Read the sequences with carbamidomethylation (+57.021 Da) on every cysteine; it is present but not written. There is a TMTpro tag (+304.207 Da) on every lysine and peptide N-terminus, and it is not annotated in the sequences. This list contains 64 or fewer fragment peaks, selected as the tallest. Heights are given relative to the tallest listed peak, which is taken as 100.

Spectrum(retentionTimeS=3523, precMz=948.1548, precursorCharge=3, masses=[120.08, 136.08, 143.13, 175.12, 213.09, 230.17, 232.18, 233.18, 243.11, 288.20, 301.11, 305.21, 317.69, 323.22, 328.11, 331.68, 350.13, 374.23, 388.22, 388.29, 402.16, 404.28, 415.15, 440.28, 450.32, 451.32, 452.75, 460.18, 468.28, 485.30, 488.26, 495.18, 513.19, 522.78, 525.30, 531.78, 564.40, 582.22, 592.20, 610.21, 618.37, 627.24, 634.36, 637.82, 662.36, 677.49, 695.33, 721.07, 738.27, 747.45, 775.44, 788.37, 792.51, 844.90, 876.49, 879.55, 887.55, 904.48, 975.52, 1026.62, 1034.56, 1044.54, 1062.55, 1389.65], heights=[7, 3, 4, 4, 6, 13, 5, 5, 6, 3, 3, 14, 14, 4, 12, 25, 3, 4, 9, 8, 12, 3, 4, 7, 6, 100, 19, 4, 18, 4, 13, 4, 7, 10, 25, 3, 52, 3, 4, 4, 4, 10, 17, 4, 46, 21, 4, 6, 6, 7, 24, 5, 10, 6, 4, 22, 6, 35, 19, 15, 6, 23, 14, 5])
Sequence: YGHLEASPDDGQNQFSDIIK (confidence 0.99)
Precursor mass error: -0.2 ppm
Intensity explained: 82%
Neutral mass: 2841.443 Da
Marked peaks: {"120.08": "F immonium", "136.08": "Y immonium", "213.09": "internal PD", "243.11": "internal QN", "301.11": "internal DGQ", "305.21": "tag ion", "328.11": "internal PDD", "331.68": "b3 2+", "350.13": "internal FSD", "388.22": "b4 2+", "415.15": "internal SPDD", "451.32": "y1", "452.75": "b5 2+", "468.28": "b1", "488.26": "b6 2+", "513.19": "internal PDDGQ", "522.78": "b7-H2O 2+", "525.30": "b2", "531.78": "b7 2+", "564.40": "y2", "627.24": "internal PDDGQN", "634.36": "a3", "637.82": "b9 2+", "662.36": "b3", "677.49": "y3", "695.33": "b10 2+", "747.45": "a4", "775.44": "b4", "792.51": "y4", "844.90": "b13 2+", "876.49": "a5", "879.55": "y5", "904.48": "b5", "975.52": "b6", "1026.62": "y6", "1034.56": "a7", "1044.54": "b7-H2O", "1062.55": "b7", "1389.65": "b10"}

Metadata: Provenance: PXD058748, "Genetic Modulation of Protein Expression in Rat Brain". Organism of origin: Rattus norvegicus. Recorded for this sample: material: whole brain. Proteolytic enzyme: trypsin. How were the spectra acquired? On Orbitrap Fusion, using HCD.